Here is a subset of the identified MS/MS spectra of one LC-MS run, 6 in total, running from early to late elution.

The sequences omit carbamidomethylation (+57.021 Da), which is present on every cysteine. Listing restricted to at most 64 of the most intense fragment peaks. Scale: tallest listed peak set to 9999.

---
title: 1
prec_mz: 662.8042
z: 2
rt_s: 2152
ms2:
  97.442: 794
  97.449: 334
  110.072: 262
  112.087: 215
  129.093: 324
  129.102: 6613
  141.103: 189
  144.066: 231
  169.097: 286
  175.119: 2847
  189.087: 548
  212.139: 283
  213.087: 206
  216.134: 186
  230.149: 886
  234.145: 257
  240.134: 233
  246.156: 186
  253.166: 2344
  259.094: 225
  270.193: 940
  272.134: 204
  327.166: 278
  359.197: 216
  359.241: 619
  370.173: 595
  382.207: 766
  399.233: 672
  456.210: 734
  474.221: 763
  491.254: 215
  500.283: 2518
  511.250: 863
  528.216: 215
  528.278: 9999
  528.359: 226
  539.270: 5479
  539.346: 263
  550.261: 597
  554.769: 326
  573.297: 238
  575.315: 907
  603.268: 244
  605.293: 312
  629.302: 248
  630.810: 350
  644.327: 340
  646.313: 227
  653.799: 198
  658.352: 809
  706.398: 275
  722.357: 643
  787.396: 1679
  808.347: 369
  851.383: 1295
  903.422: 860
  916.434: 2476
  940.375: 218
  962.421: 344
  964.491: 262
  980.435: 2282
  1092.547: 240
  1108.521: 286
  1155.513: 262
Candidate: DTKEEM[Oxidation]SELAR
Assignment confidence: 99%
Other candidates: nothing close
Modifications: oxidation on M6; Intensity explained: 31%
Identified fragments:
ion	m/z
y1	175.119
y8-CH4SO	916.434
y8	980.435
y7-CH4SO	787.396
y7	851.383
y5	575.315
y6-CH4SO	658.352
b4	474.221
b4-H2O	456.210
y6	722.357
y3	359.241
a2	189.087
precursor-CH4SO^2+	630.810
y8-H2O	962.421
y9^2+	554.769
y10^2+	605.293
y9	1108.521
b3-H2O	327.166
b5	603.268
y10-CH4SO^2+	573.297
Imm-R-NH3	112.087
precursor-H2O^2+	653.799
y2	246.156

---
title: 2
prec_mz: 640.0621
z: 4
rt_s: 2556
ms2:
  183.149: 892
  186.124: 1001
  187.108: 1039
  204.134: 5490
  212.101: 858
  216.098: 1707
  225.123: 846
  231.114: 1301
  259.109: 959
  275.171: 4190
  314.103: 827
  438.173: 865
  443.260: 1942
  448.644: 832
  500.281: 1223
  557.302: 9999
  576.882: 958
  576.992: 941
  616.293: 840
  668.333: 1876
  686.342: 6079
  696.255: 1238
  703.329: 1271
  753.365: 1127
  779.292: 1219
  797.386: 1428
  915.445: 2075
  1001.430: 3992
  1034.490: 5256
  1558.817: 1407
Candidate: NEGHEEKPLPPAQSQTQEGGPAAGK
Assignment confidence: 90%
Other candidates: nothing close
Modifications: none; Intensity explained: 72%
Identified fragments:
ion	m/z
y7	557.302
y8	686.342
y2	204.134
b9	1034.490
y3	275.171
y10	915.445
y5	443.260
y8-H2O	668.333
a2	216.098
b6	696.255
y6	500.281
y16-H2O^2+	753.365
y2-NH3	187.108
y2-H2O	186.124
b4	438.173
GGP internal	212.101

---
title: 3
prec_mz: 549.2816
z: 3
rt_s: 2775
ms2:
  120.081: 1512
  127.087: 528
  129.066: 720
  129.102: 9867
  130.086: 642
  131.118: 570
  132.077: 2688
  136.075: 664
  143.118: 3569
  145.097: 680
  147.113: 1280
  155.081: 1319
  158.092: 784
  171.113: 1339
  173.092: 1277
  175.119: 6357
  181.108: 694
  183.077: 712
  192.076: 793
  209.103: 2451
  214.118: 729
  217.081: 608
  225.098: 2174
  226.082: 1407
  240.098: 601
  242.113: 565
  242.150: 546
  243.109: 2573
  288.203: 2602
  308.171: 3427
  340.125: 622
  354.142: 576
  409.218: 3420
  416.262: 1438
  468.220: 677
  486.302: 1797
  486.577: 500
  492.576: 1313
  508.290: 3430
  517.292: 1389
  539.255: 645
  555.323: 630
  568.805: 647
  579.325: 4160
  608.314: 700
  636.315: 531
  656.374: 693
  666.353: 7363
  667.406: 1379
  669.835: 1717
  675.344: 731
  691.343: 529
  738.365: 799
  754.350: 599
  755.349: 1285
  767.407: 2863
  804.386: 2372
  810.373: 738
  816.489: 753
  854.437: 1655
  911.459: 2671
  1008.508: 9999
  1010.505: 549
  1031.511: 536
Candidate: VAHSDKPGSTSAVSFR
Assignment confidence: 99%
Other candidates: nothing close
Modifications: none; Intensity explained: 58%
Identified fragments:
ion	m/z
y10	1008.508
y6	666.353
y1	175.119
y5	579.325
a2	143.118
y4	508.290
b3	308.171
y3	409.218
y7	767.407
y9	911.459
AH internal	209.103
HS internal	225.098
y13^2+	669.835
y8	854.437
Imm-F	120.081
b2	171.113
PG internal	155.081
y14^3+	492.576
y14^2+	738.365
y1-NH3	158.092
AH-CO internal	181.108
HSDK internal	468.220
y11^2+	568.805
HSD internal	340.125
PGS internal	242.113
PG-CO internal	127.087

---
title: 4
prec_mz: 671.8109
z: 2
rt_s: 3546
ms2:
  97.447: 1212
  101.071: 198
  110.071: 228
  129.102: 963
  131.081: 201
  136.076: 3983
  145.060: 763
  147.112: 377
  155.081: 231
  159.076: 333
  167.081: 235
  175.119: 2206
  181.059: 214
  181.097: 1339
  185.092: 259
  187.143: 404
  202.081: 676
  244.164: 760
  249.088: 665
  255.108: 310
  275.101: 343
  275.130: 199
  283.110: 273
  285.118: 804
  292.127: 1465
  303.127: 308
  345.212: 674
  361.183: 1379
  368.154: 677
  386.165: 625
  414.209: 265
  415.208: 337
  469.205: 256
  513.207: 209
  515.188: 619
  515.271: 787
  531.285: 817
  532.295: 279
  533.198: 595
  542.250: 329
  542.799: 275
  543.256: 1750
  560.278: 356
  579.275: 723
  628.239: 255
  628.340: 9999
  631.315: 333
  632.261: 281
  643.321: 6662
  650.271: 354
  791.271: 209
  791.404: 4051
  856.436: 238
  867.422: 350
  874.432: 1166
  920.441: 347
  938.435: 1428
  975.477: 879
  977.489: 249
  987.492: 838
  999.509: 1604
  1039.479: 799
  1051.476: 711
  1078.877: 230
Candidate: YQMNNISTM[Oxidation]PK
Assignment confidence: 90%
Other candidates: nothing close
Modifications: oxidation on M9; Intensity explained: 16%
Identified fragments:
ion	m/z
Imm-Y	136.076
b2	292.127
y1-H2O	129.102
y2	244.164
y5	579.275
y9	1051.476
y1	147.112
y8	920.441
b2-NH3	275.101
Imm-Q	101.071

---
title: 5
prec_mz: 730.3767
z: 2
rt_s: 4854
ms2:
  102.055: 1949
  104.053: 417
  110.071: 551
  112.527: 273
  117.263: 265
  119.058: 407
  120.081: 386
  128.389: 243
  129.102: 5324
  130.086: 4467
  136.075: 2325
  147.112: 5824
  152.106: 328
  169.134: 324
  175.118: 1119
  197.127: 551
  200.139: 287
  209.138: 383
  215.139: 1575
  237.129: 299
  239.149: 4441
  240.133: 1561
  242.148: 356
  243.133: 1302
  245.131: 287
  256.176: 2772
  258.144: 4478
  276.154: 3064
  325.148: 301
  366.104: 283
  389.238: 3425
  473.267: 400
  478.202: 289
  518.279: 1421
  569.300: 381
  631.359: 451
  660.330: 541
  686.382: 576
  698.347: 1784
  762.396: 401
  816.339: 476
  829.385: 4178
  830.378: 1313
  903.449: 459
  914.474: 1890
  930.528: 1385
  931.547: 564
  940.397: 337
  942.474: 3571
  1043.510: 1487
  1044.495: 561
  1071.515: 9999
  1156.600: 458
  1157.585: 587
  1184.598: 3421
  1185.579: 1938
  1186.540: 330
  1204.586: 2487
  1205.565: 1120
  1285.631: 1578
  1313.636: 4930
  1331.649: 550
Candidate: VRPSEEMIELEK
Assignment confidence: 99%
Other candidates: nothing close
Modifications: none; Intensity explained: 77%
Identified fragments:
ion	m/z
b9	1071.515
y1	147.112
y1-H2O	129.102
b11	1313.636
y2-H2O	258.144
y1-NH3	130.086
b2-NH3	239.149
b7	829.385
b8	942.474
y3	389.238
b10	1184.598
y2	276.154
b2	256.176
y10	1204.586
Imm-E	102.055
a8	914.474
b6	698.347
IE-CO internal	215.139
a9	1043.510
y4	518.279
IE internal	243.133
a10	1156.600
y5	631.359
Imm-M	104.053
y6	762.396
b5	569.300
MI internal	245.131

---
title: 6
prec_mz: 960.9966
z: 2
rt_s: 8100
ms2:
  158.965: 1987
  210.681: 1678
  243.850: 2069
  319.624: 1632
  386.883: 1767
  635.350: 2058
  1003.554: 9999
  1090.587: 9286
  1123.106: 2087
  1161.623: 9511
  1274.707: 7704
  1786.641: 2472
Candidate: M[Oxidation]NANSLLASPTGLSPYLR
Assignment confidence: 90%
Other candidates: nothing close
Modifications: oxidation on M1; Intensity explained: 74%
Identified fragments:
ion	m/z
y9	1003.554
y11	1161.623
y10	1090.587
y12	1274.707
y5	635.350

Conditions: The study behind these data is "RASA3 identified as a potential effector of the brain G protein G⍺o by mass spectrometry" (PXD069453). Derived from Mus musculus. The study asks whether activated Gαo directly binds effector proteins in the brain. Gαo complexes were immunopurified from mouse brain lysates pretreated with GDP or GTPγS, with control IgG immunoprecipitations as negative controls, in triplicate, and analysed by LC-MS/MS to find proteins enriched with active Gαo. Recorded for this sample: material: whole brain lysate immunoprecipitate; treatment: control IgG IP; extract: gel plug in-gel tryptic digest. Proteins were digested with trypsin. The instrument was Q Exactive Plus, and the fragmentation method was HCD.